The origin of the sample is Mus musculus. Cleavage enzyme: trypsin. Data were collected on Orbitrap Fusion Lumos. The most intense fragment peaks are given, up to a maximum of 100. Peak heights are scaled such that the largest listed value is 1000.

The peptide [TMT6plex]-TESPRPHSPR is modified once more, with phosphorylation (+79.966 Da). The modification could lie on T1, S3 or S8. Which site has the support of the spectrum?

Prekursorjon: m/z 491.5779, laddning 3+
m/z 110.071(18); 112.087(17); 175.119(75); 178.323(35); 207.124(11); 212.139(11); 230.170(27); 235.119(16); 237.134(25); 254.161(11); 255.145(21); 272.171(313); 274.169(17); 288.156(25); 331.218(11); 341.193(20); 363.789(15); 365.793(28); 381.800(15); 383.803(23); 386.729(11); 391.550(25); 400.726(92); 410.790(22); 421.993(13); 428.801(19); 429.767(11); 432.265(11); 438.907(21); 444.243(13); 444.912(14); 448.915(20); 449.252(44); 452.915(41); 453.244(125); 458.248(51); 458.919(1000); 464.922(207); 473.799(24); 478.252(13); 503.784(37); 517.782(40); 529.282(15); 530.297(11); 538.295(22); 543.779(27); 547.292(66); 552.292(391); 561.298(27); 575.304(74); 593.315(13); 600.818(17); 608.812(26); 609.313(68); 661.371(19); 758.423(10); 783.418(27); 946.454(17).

The site turns out to be S8: [TMT6plex]-TESPRPHS[Phospho]PR. Ion(s) b5++ at 400.726, b6++ at 449.252 and b3+ at 547.292: match for S8, no match for S3. There is a fit between b5++ at 400.726, b6++ at 449.252 and b3+ at 547.292 and S8, and none between b5++ at 400.726, b6++ at 449.252 and b3+ at 547.292 and T1.

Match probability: 99%
Ion assignments: {"y1+": 175.119, "y2+": 272.171, "b1+": 331.218, "b3+": 547.292, "b5++": 400.726, "b6++": 449.252, "b7++": 517.782, "y2-H2O+": 254.161, "y2-NH3+": 255.145, "y3-H3PO4+": 341.193, "y4-H3PO4+": 478.252, "y5-H3PO4+": 575.304, "y5-H3PO4++": 288.156, "y8-H3PO4++": 458.248, "b3-H2O+": 529.282, "b5-NH3+": 783.418, "b8-H3PO4++": 552.292, "b9-H3PO4++": 600.818, "a2+": 432.265, "precursor-H3PO4+++": 458.919, "internal-PH-CO": 207.124, "internal-PH": 235.119, "immonium H": 110.071, "immonium R-NH3": 112.087, "tag ion": 230.170}